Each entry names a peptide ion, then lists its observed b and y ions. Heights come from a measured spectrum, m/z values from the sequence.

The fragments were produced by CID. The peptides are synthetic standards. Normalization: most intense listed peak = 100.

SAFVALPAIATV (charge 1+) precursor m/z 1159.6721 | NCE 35
[476.250,4.0] = b_5 | [571.345,90.0] = y_6 | [589.334,24.0] = b_6 | [684.429,13.0] = y_7 | [686.387,5.0] = b_7 |
[755.466,7.0] = y_8 | [757.424,46.0] = b_8 | [854.535,3.0] = y_9 | [870.508,100.0] = b_9 | [941.545,90.0] = b_10 |
[1001.603,3.0] = y_10 | [1042.593,81.0] = b_11

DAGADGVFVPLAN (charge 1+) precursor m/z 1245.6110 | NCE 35
[414.235,15.0] = y_4 | [513.303,2.0] = y_5 | [586.247,5.0] = b_7 | [660.372,6.0] = y_6 | [733.315,10.0] = b_8 |
[759.440,2.0] = y_7 | [832.384,100.0] = b_9 | [929.436,3.0] = b_10 | [931.488,2.0] = y_9 | [1042.520,15.0] = b_11 |
[1059.547,4.0] = y_11 | [1113.557,51.0] = b_12 | [1130.584,5.0] = y_12

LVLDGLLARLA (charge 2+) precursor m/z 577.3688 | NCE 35
[203.139,9.0] = y_2 | [213.160,12.0] = b_2 | [326.244,5.0] = b_3 | [359.240,27.0] = y_3 | [430.277,43.0] = y_4 |
[441.271,9.0] = b_4 | [471.293,15.0] = y_9^2 | [476.303,100.0] = b_9^2 | [498.292,6.0] = b_5 | [532.845,73.0] = b_10^2 |
[543.361,33.0] = y_5 | [611.376,19.0] = b_6 | [656.445,6.0] = y_6 | [713.467,16.0] = y_7 | [724.460,26.0] = b_7 |
[795.497,19.0] = b_8 | [828.494,19.0] = y_8 | [941.578,40.0] = y_9 | [951.599,52.0] = b_9

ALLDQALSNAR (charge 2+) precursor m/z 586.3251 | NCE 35
[175.119,2.1] = y_1 | [185.128,13.7] = b_2 | [246.156,13.7] = y_2 | [298.213,11.6] = b_3 | [316.180,6.3] = y_6^2 |
[360.199,32.6] = y_3 | [380.209,5.3] = y_7^2 | [413.239,17.9] = b_4 | [437.723,8.4] = y_8^2 | [447.231,100.0] = y_4 |
[494.265,66.3] = y_9^2 | [541.298,27.4] = b_5 | [550.807,10.5] = y_10^2 | [560.315,62.1] = y_5 | [612.335,29.5] = b_6 |
[631.352,44.2] = y_6 | [725.419,47.4] = b_7 | [759.411,27.4] = y_7 | [812.451,16.8] = b_8 | [874.438,47.4] = y_8 |
[926.494,6.3] = b_9 | [987.522,24.2] = y_9 | [997.531,7.4] = b_10

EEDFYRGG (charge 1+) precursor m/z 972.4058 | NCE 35
[452.225,3.0] = y_4 | [521.188,1.0] = b_4 | [599.294,100.0] = y_5 | [684.251,2.0] = b_5 | [714.321,35.0] = y_6 |
[840.352,22.0] = b_6 | [843.363,28.0] = y_7 | [897.374,3.0] = b_7

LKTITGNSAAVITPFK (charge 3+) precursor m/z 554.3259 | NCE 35
[242.186,1.0] = b_2 | [294.181,1.0] = y_2 | [303.186,1.0] = y_5^2 | [352.721,7.0] = y_6^2 | [388.239,10.0] = y_7^2 |
[391.234,25.0] = y_3 | [408.235,5.0] = b_8^2 | [423.758,4.0] = y_8^2 | [443.753,27.0] = b_9^2 | [456.318,2.0] = b_4 |
[467.274,2.0] = y_9^2 | [479.272,73.0] = b_10^2 | [492.282,87.0] = y_4 | [524.295,5.0] = y_10^2 | [528.806,94.0] = b_11^2 |
[585.348,100.0] = b_12^2 | [603.330,2.0] = y_12^2 | [605.366,93.0] = y_5 | [614.387,2.0] = b_6 | [635.872,18.0] = b_13^2 |
[659.872,2.0] = y_13^2 | [684.398,3.0] = b_14^2 | [704.434,50.0] = y_6 | [710.396,27.0] = y_14^2 | [728.430,2.0] = b_7 |
[757.932,6.0] = b_15^2 | [774.443,9.0] = y_15^2 | [775.471,31.0] = y_7 | [815.462,5.0] = b_8 | [846.508,2.0] = y_8 |
[886.499,8.0] = b_9 | [957.536,14.0] = b_10 | [1056.605,6.0] = b_11

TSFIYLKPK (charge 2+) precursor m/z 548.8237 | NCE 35
[189.087,4.0] = b_2 | [244.166,13.0] = y_2 | [336.155,19.0] = b_3 | [372.261,16.0] = y_3 | [381.250,1.0] = y_6^2 |
[449.239,9.0] = b_4 | [454.784,61.0] = y_7^2 | [485.345,22.0] = y_4 | [498.300,17.0] = y_8^2 | [612.303,6.0] = b_5 |
[648.408,100.0] = y_5 | [725.387,9.0] = b_6 | [761.492,51.0] = y_6 | [853.482,3.0] = b_7 | [908.560,31.0] = y_7 |
[950.535,1.0] = b_8 | [995.592,2.0] = y_8

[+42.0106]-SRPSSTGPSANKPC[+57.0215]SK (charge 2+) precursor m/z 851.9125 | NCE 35
[286.151,5.0] = b_2 | [394.175,4.0] = y_3 | [470.236,2.0] = b_4 | [491.228,46.0] = y_4 | [542.755,1.0] = b_11^2 |
[557.268,2.0] = b_5 | [606.802,2.0] = b_12^2 | [619.323,5.0] = y_5 | [655.328,5.0] = b_13^2 | [658.315,9.0] = b_6 |
[709.341,4.0] = y_14^2 | [715.337,9.0] = b_7 | [733.366,5.0] = y_6 | [735.344,5.0] = b_14^2 | [778.860,6.0] = b_15^2 |
[787.391,52.0] = y_15^2 | [804.403,3.0] = y_7 | [812.390,7.0] = b_8 | [891.435,1.0] = y_8 | [899.422,9.0] = b_9 |
[970.459,13.0] = b_10 | [988.488,4.0] = y_9 | [1045.510,10.0] = y_10 | [1084.502,17.0] = b_11 | [1146.557,2.0] = y_11 |
[1212.597,100.0] = b_12 | [1417.674,8.0] = y_14

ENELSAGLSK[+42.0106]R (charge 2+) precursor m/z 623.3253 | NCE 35
[244.093,4.0] = b_2 | [345.224,19.0] = y_2 | [373.135,10.0] = b_3 | [432.257,92.0] = y_3 | [437.261,2.0] = y_8^2 |
[486.219,11.0] = b_4 | [501.783,3.0] = y_9^2 | [545.341,19.0] = y_4 | [558.804,2.0] = y_10^2 | [573.251,9.0] = b_5 |
[602.362,100.0] = y_5 | [644.289,10.0] = b_6 | [673.399,60.0] = y_6 | [701.310,4.0] = b_7 | [760.431,92.0] = y_7 |
[814.394,18.0] = b_8 | [873.515,22.0] = y_8 | [901.426,5.0] = b_9 | [1002.558,9.0] = y_9 | [1071.532,4.0] = b_10

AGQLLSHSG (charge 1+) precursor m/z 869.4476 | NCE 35
[300.130,12.0] = y_3 | [370.208,3.0] = b_4 | [387.162,20.0] = y_4 | [483.293,4.0] = b_5 | [500.246,15.0] = y_5 |
[570.325,7.0] = b_6 | [613.330,9.0] = y_6 | [707.383,100.0] = b_7 | [741.389,3.0] = y_7 | [794.416,96.0] = b_8 |
[798.410,3.0] = y_8